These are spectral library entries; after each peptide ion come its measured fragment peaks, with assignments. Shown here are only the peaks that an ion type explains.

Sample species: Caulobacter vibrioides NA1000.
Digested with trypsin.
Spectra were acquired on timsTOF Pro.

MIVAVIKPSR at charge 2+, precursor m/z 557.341
217.135[11] "a2"
245.130[18] "b2"
342.178[4] "y3-NH3"
344.197[15] "b3"
359.201[18] "y3"
383.261[2] "int IVAV"
415.237[16] "b4"
486.306[2] "a5"
487.297[32] "y4"
514.303[8] "b5"
582.370[2] "y5-H2O"
600.380[64] "y5"
682.426[1] "y6-NH3"
699.447[54] "y6"
753.455[3] "y7-NH3"
770.485[94] "y7"
852.522[1] "b8"
869.554[100] "y8"
982.640[11] "y9"
1113.676[88] "precursor"
Confidence: 0.99

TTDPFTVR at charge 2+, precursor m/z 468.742
300.116[3] "b3-H2O"
301.173[1] "y5-H2O++"
310.177[2] "y5++"
357.223[1] "y3-H2O"
360.154[1] "int DPF"
375.233[9] "y3"
522.300[16] "y4"
601.344[1] "y5-H2O"
602.324[2] "y5-NH3"
619.354[100] "y5"
717.360[4] "y6-NH3"
734.381[39] "y6"
835.437[5] "y7"
Confidence: 0.99

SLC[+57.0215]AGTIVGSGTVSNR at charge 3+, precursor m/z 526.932
254.151[10] "int GTI-H2O"
272.158[6] "int GTI"
376.191[62] "y3"
430.218[9] "y9-NH3++"
475.261[17] "y4"
489.218[10] "b5"
572.246[17] "b6-H2O"
574.301[7] "y12++"
576.307[20] "y5"
590.251[46] "b6"
633.329[71] "y6"
685.333[45] "b7-H2O"
703.356[8] "b7"
720.353[38] "y7"
759.371[42] "y8-H2O"
777.382[100] "y8"
876.451[31] "y9"
Confidence: 0.99